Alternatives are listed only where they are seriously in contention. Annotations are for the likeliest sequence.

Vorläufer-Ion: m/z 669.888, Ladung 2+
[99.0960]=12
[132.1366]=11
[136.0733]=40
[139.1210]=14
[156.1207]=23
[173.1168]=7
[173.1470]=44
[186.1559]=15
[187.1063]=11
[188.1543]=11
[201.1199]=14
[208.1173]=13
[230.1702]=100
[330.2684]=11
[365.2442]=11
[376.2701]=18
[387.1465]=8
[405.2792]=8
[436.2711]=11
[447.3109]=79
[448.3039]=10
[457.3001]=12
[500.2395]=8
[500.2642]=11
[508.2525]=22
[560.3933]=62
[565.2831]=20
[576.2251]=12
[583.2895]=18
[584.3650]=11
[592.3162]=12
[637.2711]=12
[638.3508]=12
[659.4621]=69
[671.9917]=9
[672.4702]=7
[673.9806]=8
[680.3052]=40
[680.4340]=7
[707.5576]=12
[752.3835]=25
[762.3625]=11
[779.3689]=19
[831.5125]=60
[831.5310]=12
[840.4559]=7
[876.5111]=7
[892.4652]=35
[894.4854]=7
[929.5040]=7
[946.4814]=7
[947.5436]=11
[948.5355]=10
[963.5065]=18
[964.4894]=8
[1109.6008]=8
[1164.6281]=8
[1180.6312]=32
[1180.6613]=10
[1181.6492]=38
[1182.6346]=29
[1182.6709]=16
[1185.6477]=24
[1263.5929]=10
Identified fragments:
| m/z | ion |
|---|---|
| 136.0733 | imm(Y) |
| 230.1702 | tag ion |
| 365.2442 | a1 |
| 376.2701 | y1 |
| 387.1465 | int. DGDV |
| 447.3109 | y2 |
| 508.2525 | b2 |
| 560.3933 | y3 |
| 565.2831 | b3 |
| 659.4621 | y4 |
| 680.3052 | b4 |
| 779.3689 | b5 |
| 831.5125 | y6 |
| 892.4652 | b6 |
| 929.5040 | y7-17 |
| 963.5065 | b7 |
Ranking:
1. [TMT6plex]-YDGDVLAK[TMT6plex] | 99%
Modified residues: a TMT 6/10/11-plex tag on the N-terminus and a TMT 6/10/11-plex tag on K8
Formula: C55[13C]8H101N11[15N]2O18
Calculated mass: 1337.7597 Da
Backbone bonds with an ion: 6 of 7
Order not shown by the fragments: Y1-D2

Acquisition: The digest was prepared with trypsin.